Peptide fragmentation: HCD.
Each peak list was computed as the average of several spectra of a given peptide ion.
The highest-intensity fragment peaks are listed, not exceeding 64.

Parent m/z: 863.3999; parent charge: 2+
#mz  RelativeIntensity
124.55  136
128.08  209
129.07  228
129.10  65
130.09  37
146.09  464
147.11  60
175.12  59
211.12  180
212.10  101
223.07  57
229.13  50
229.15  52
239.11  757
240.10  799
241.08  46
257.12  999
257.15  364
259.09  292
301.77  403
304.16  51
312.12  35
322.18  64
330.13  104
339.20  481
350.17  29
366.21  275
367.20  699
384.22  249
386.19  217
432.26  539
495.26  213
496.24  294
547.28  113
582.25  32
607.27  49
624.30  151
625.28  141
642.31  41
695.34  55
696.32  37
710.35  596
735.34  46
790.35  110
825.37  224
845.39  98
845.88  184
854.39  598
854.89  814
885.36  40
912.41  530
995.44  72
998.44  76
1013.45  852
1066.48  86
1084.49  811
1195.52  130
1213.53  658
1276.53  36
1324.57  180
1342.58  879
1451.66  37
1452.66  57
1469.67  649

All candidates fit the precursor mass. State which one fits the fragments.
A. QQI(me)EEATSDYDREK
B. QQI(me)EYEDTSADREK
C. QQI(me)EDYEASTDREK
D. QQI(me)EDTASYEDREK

A, that is, QQI(me)EEATSDYDREK. How many b and y ions does each candidate match? 17 for A, 11 for B, 11 for C and 11 for D.

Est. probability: 99%
Ions assigned: {"257.12": "b2", "1342.58": "y11", "1013.45": "y8", "854.89": "parent-NH3++", "1084.49": "y9", "240.10": "b2-NH3", "239.11": "b2-H2O", "367.20": "b3-NH3", "1213.53": "y10", "1469.67": "y12", "854.39": "parent-H2O++", "710.35": "y5", "432.26": "y3", "912.41": "y7", "257.15": "int. I(me)E", "496.24": "b4-NH3", "259.09": "int. EE", "366.21": "b3-H2O", "384.22": "b3", "825.37": "y6", "386.19": "int. I(me)EE", "495.26": "b4-H2O", "1324.57": "y11-H2O", "624.30": "b5-H2O", "625.28": "b5-NH3", "1195.52": "y10-H2O", "547.28": "y4", "790.35": "b13++", "330.13": "int. EEA", "1066.48": "y9-H2O", "998.44": "b9-H2O", "995.44": "y8-H2O", "129.10": "y1-H2O", "147.11": "y1", "1452.66": "y12-NH3", "695.34": "b6-H2O", "229.15": "int. I(me)E-CO", "229.13": "a2", "607.27": "y10++", "735.34": "y12++", "241.08": "int. EE-H2O", "642.31": "b5", "130.09": "y1-NH3", "1451.66": "y12-H2O", "696.32": "b6-NH3", "1276.53": "b11-H2O", "312.12": "int. EEA-H2O"}